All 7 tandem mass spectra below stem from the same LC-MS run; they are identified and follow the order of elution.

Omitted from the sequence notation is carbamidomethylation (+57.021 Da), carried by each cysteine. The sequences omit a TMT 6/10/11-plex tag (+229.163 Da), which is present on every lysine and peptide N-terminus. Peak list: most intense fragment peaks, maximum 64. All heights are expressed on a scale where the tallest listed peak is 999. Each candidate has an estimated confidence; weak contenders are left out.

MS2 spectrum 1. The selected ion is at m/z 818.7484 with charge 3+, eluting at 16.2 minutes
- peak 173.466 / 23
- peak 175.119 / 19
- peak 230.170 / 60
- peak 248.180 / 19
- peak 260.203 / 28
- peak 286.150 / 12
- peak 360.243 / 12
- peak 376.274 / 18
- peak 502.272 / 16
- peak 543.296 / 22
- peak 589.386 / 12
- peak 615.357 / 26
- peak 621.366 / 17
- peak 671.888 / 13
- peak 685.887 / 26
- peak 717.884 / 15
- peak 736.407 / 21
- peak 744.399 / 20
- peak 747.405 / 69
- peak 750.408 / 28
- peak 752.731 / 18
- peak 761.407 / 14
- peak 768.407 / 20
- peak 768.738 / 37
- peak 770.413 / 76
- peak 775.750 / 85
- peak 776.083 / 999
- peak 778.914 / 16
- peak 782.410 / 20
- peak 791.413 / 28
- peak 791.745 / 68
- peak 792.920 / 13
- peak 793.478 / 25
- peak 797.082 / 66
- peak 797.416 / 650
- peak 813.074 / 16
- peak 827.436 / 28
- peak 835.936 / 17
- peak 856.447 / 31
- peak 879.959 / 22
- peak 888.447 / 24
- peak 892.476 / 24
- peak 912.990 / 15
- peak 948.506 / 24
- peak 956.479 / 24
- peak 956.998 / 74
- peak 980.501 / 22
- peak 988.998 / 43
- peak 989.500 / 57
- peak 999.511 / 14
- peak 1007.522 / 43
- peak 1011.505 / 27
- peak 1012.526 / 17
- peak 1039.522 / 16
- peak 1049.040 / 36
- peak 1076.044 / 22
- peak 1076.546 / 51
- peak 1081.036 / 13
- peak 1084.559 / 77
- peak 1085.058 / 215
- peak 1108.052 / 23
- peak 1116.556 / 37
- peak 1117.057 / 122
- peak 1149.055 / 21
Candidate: M[Oxidation]TEINNKEEM[Oxidation]ELAQAGR
Confidence: 90%
Protein match: AB hydrolase-1 domain-containing protein (CTHT_0024670, G0S5L4) | Position in protein: 338-354 | Measured neutral mass: 2453.223 Da
Peak labels:
- 175.119: y1
- 230.170: tag ion
- 286.150: y3-NH3
- 502.272: y5
- 543.296: b3-CH4SO
- 615.357: y6
- 717.884: b8++
- 744.399: y7
- 782.410: b9++
- 797.416: p-CH4SO+++
- 813.074: p-NH3+++
- 827.436: y8-CH4SO
- 956.479: y9-CH4SO
- 956.998: y15-CH4SO++
- 988.998: y15++
- 989.500: y15++ 13C
- 1007.522: y16-CH4SO++
- 1039.522: y16++

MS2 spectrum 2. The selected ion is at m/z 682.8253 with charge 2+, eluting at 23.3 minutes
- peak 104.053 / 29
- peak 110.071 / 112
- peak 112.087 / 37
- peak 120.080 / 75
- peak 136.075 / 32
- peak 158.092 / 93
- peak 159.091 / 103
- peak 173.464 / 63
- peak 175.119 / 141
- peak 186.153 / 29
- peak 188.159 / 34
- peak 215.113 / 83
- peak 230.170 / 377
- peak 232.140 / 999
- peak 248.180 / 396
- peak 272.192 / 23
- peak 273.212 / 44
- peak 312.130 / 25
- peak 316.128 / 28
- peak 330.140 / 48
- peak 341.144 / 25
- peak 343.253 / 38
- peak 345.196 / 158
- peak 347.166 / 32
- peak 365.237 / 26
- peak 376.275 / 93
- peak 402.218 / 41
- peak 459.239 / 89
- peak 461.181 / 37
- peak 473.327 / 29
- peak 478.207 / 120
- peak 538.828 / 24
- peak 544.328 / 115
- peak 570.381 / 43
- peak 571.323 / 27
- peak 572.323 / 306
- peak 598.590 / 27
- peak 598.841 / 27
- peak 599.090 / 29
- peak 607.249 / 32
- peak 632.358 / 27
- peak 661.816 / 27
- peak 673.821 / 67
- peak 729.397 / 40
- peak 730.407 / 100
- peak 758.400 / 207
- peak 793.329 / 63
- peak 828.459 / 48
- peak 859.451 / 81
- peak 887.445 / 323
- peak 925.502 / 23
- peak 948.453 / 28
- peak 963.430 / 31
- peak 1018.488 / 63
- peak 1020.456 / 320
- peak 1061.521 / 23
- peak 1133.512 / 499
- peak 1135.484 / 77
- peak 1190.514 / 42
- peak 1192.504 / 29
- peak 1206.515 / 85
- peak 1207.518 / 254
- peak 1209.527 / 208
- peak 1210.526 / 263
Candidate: DGGLWEMDGR
Confidence: 99%
Protein match: Ubiquitin carboxyl-terminal hydrolase (CTHT_0032880, G0S5G5) | Position in protein: 192-201 | Measured neutral mass: 1363.636 Da
Peak labels:
- 104.053: immonium M
- 112.087: immonium R-NH3
- 158.092: y1-NH3
- 159.091: immonium W
- 175.119: y1
- 215.113: y2-NH3
- 230.170: tag ion
- 232.140: y2
- 316.128: int(WE)
- 330.140: y3-NH3
- 345.196: b1
- 347.166: y3
- 402.218: b2
- 459.239: b3
- 461.181: y4-NH3
- 478.207: y4
- 544.328: a4
- 572.323: b4
- 607.249: y5
- 673.821: p-H2O++
- 730.407: a5
- 758.400: b5
- 793.329: y6
- 859.451: a6
- 887.445: b6
- 963.430: y8
- 1018.488: b7
- 1020.456: y9
- 1133.512: b8

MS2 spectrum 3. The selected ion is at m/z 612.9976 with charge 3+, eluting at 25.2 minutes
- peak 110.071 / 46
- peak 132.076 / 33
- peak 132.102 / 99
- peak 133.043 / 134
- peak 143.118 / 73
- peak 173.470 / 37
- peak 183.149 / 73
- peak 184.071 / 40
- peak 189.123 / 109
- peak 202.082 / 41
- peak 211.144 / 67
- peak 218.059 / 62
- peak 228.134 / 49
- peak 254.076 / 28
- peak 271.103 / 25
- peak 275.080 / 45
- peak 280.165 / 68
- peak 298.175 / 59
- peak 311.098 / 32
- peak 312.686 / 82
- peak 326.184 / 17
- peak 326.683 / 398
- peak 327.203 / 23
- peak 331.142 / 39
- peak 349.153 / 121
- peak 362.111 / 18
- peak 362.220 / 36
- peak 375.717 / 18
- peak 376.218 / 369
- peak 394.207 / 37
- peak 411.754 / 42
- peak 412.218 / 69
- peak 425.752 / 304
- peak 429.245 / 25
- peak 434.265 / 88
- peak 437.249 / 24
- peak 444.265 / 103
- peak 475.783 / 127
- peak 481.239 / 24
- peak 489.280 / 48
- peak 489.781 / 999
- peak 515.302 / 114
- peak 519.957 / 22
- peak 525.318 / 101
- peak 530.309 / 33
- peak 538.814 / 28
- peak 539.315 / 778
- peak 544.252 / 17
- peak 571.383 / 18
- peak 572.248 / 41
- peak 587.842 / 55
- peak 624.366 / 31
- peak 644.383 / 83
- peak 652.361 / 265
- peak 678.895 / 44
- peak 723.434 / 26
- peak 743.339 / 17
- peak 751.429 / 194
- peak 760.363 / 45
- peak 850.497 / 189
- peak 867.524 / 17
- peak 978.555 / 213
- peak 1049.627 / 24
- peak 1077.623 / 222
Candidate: VDAHVVQVPLSNCGL
Confidence: 99%
Protein match: Uncharacterized protein (CTHT_0068470, G0SH28) | Position in protein: 124-138 | Measured neutral mass: 1835.971 Da
Peak labels:
- 110.071: immonium H
- 132.102: y1
- 133.043: immonium C(cam)
- 183.149: int(PL-CO)
- 184.071: int(SN-H2O)
- 189.123: y2
- 202.082: int(SN)
- 211.144: int(PL)
- 218.059: int(CG)
- 228.134: int(VQ)
- 275.080: int(NC)
- 280.165: int(PLS-H2O)
- 298.175: int(PLS)
- 326.683: b4++
- 327.203: int(VVQ)
- 331.142: y3-H2O
- 349.153: y3
- 362.111: int(SNC)
- 376.218: b5++
- 412.218: int(PLSN)
- 425.752: b6++
- 444.265: b2
- 489.781: b7++
- 515.302: b3
- 530.309: b8-H2O++
- 539.315: b8++
- 572.248: int(PLSNC)
- 587.842: b9++
- 624.366: a4
- 644.383: b10++
- 652.361: b4
- 678.895: b11-H2O++
- 723.434: a5
- 743.339: y7-NH3
- 751.429: b5
- 760.363: y7
- 850.497: b6
- 978.555: b7
- 1049.627: a8
- 1077.623: b8

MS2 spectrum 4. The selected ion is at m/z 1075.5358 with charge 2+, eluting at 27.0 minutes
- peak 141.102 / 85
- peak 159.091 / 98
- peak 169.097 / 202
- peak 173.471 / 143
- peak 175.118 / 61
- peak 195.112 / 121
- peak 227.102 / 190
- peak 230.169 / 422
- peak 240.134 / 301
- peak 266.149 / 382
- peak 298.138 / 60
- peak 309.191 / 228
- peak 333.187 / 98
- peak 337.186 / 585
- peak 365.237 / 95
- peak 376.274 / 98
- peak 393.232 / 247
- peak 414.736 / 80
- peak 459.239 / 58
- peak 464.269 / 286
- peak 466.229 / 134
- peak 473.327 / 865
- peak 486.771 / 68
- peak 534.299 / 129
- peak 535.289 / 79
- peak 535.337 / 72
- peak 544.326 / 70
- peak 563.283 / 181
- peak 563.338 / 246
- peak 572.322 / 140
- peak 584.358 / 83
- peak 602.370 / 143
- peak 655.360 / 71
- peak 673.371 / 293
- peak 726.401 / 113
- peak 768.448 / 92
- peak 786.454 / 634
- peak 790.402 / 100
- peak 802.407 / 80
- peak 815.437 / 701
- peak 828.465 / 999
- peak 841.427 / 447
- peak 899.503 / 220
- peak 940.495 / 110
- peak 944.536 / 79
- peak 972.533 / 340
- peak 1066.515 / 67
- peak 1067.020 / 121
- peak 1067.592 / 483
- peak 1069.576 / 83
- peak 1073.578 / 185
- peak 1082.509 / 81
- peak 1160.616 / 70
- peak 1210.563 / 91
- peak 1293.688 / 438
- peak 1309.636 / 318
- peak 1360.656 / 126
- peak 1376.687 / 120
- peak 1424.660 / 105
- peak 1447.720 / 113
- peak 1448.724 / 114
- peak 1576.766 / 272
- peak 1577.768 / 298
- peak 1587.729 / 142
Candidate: YAVYDVQYELASGEGTR
Confidence: 99%
Protein match: Cofilin (CTHT_0006070, G0RYB2) | Position in protein: 76-92 | Measured neutral mass: 2149.057 Da
Peak labels:
- 175.118: y1
- 230.169: tag ion
- 333.187: y3
- 365.237: a1
- 393.232: b1
- 464.269: b2
- 535.337: a3
- 563.338: b3
- 726.401: b4
- 790.402: y8
- 841.427: b5
- 940.495: b6
- 1067.020: p-NH3++
- 1082.509: y10
- 1210.563: y11
- 1309.636: y12
- 1360.656: b9
- 1424.660: y13
- 1587.729: y14

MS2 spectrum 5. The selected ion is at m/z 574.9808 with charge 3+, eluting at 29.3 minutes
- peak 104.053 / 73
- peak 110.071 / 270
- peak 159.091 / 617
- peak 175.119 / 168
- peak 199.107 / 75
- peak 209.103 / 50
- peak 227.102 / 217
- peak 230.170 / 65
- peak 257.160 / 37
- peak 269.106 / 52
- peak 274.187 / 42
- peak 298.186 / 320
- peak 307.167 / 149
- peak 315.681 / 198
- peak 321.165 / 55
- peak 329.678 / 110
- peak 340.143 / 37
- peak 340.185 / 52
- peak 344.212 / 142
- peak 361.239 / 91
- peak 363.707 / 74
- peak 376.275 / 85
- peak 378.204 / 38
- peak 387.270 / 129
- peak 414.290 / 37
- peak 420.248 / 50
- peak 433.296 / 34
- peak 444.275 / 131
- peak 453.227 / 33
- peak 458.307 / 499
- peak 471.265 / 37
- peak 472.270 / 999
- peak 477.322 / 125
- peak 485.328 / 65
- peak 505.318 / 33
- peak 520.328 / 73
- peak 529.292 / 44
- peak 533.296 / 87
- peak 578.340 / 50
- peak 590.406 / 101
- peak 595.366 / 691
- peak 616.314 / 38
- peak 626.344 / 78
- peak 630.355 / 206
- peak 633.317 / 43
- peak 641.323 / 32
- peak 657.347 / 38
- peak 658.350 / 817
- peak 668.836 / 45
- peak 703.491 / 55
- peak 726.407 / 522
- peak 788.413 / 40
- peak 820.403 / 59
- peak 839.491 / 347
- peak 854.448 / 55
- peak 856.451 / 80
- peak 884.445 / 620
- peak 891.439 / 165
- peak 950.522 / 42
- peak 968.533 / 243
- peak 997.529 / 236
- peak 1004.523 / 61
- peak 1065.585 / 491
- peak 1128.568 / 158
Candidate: NQWPELMHALVR
Confidence: 99%
Protein match: Importin-95 (CTHT_0012280, G0S143) | Position in protein: 130-141 | Measured neutral mass: 1721.921 Da
Peak labels:
- 104.053: immonium M
- 110.071: immonium H
- 159.091: immonium W
- 175.119: y1
- 199.107: int(PE-CO)
- 209.103: int(HA)
- 227.102: int(PE)
- 230.170: tag ion
- 257.160: y2-NH3
- 269.106: int(MH)
- 274.187: y2
- 298.186: y5++
- 340.143: int(MHA)
- 340.185: int(PEL)
- 344.212: b1
- 363.707: y6++
- 387.270: y3
- 420.248: y7++
- 444.275: a2
- 453.227: int(LMHA)
- 458.307: y4
- 472.270: b2
- 533.296: y9++
- 578.340: y5-NH3
- 595.366: y5
- 630.355: a3
- 633.317: b8++
- 641.323: b3-NH3
- 658.350: b3
- 668.836: b9++
- 726.407: y6
- 839.491: y7
- 856.451: a5
- 884.445: b5
- 950.522: y8-H2O
- 968.533: y8
- 997.529: b6
- 1065.585: y9
- 1128.568: b7

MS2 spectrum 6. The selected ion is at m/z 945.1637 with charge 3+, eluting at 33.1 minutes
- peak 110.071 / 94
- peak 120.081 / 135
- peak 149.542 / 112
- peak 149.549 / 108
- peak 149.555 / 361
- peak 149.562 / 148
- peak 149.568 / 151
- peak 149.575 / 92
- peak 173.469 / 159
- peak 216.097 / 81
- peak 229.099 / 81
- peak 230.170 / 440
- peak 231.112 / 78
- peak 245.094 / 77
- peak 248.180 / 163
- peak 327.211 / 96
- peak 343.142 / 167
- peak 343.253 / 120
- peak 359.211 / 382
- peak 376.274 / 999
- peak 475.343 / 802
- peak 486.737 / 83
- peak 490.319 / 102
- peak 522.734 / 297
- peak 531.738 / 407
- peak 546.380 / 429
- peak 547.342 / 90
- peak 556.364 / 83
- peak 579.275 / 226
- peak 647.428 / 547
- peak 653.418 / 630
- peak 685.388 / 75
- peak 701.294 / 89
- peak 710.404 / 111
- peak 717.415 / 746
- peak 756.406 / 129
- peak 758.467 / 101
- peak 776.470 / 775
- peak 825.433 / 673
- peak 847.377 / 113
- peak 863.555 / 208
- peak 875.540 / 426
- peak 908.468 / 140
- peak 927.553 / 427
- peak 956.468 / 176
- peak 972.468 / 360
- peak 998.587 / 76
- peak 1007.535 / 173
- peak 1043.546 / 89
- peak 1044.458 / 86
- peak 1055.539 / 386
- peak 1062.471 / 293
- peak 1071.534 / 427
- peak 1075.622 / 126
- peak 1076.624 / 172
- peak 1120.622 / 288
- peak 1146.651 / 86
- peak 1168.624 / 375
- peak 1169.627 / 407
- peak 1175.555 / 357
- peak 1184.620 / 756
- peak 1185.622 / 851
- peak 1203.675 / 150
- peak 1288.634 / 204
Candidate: VNCEDNTLLGEFTLAPIPPM[Oxidation]K
Confidence: 90%
Protein match: Ribosome-associated molecular chaperone SSB1 (SSB1, G0SCU5) | Position in protein: 453-473 | Measured neutral mass: 2832.469 Da
Peak labels:
- 120.081: immonium F
- 230.170: tag ion
- 327.211: y4-CH4SO++
- 359.211: y4++
- 376.274: y1
- 556.364: y3-CH4SO
- 653.418: y4-CH4SO
- 717.415: y4
- 847.377: b5
- 863.555: y6-CH4SO
- 927.553: y6
- 998.587: y7
- 1044.458: b7-H2O
- 1062.471: b7
- 1175.555: b8
- 1288.634: b9
Likely also present: LFGYDM[Oxidation]VLPMNTGAEAVETAVK (3+), giving y2 475.343, b2 490.319, y3 546.380, b3 547.342, y4 647.428, b4 710.404, y5 776.470, b5 825.433, y6 875.540, b6 972.468, b7 1071.534, y8 1075.622, y9 1146.651, b8 1184.620, y10 1203.675

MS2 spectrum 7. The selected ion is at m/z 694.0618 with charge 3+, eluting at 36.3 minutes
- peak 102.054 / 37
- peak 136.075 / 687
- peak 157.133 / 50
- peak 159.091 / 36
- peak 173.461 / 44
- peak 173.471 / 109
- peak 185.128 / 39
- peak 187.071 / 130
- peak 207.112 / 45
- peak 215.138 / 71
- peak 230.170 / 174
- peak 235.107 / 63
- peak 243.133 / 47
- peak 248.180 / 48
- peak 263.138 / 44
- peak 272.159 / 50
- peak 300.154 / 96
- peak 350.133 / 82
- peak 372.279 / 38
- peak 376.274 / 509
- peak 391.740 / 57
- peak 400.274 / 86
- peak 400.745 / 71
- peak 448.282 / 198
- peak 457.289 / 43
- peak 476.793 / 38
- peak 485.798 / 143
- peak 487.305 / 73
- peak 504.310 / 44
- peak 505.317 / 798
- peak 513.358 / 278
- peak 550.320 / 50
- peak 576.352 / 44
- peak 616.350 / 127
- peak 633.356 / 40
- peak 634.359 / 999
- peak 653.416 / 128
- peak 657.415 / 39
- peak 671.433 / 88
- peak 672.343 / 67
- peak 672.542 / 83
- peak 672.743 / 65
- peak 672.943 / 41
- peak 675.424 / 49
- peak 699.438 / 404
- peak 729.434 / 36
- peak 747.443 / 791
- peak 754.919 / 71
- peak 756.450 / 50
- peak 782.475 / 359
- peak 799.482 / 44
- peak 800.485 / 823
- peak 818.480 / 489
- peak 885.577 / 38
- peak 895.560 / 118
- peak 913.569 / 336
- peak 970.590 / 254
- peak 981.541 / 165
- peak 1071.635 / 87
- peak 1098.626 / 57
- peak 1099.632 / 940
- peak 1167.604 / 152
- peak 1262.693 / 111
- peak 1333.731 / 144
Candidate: GILWTIGEYALEEK
Confidence: 99%
Protein match: Coatomer subunit beta (CTHT_0034860, G0S6G7) | Position in protein: 453-466 | Measured neutral mass: 2079.164 Da
Peak labels:
- 102.054: immonium E
- 136.075: immonium Y
- 157.133: int(AL-CO)
- 159.091: immonium W
- 185.128: int(AL)
- 187.071: int(GE)
- 207.112: int(YA-CO)
- 215.138: int(TI)
- 230.170: tag ion
- 235.107: int(YA)
- 243.133: int(LE)
- 272.159: int(TIG)
- 300.154: int(IGE)
- 350.133: int(GEY)
- 372.279: a2
- 376.274: y1
- 400.274: b2
- 487.305: y2-H2O
- 505.317: y2
- 513.358: b3
- 616.350: y3-H2O
- 634.359: y3
- 699.438: b4
- 729.434: y4-H2O
- 747.443: y4
- 782.475: b5-H2O
- 800.485: b5
- 818.480: y5
- 885.577: a6
- 895.560: b6-H2O
- 913.569: b6
- 970.590: b7
- 981.541: y6
- 1071.635: a8
- 1099.632: b8
- 1167.604: y8
- 1262.693: b9
- 1333.731: b10

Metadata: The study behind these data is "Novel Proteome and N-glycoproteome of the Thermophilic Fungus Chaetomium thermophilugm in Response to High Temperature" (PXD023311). The sample is from Thermochaetoides thermophila. Sample conditions: strain: CGMCC 3.17990; material: mycelium; medium: CCM medium; time: 3 days growth; temperature: 30, 50 and 55 °C mixed in one TMT set; fraction: 5. Proteolysis was carried out with trypsin. Fragmentation: HCD; instrument: Q Exactive Plus.